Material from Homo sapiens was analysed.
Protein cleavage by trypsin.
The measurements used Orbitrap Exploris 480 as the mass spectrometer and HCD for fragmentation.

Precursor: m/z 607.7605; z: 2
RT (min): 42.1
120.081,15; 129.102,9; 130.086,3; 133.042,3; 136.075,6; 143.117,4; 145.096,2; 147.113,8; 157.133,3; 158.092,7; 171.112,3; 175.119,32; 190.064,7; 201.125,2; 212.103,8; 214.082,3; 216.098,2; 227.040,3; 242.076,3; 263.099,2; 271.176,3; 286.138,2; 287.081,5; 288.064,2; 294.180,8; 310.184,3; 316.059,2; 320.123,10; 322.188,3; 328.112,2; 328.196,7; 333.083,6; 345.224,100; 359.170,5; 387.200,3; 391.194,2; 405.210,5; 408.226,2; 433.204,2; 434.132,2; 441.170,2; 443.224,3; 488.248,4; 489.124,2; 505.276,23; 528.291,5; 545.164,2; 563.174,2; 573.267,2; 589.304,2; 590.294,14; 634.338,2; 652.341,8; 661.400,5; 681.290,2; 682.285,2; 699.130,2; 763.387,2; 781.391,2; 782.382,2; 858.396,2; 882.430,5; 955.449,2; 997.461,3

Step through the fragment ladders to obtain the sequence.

The neutral mass calculated from the precursor m/z 607.7605 and charge 2+ is 1213.506 Da.

y-ion series, C-terminus onward, starting at 19.018 (water plus a proton):
y1 147.113: +128.095 = K
y2 294.180: +147.067 = F
y3 408.226: +114.046 = N
y4 505.276: +97.050 = P
y5 652.341: +147.065 = F
y6 781.391: +129.050 = E
y7 882.430: +101.039 = T
y8 997.461: +115.031 = D
From the last y ion to the intact peptide (MH+): 217.05 = C(+57.02) with the terminal +57.02

Starting from a proton (1.007), the b series reads from the N-terminus:
b 333.083: +332.076 = residues left unassigned
b 434.132: +101.049 = T
b 563.174: +129.042 = E

It matches (cam)-C(cam)DTEFPNFK, which is 1213.507 Da by calculation.

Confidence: fairly confident
Labelled peaks:
ion	m/z
imm(F)	120.081
y1-H2O	129.102
y1-NH3	130.086
imm(C(cam))	133.042
y1	147.113
a1	190.064
y2	294.180
b2	333.083
int(FPN)	359.170
y6²⁺	391.194
y3	408.226
y7-NH3²⁺	433.204
b3	434.132
y4-NH3	488.248
y4	505.276
b4-H2O	545.164
b4	563.174
y5	652.341
y6-H2O	763.387
y6	781.391
y7	882.430
y8	997.461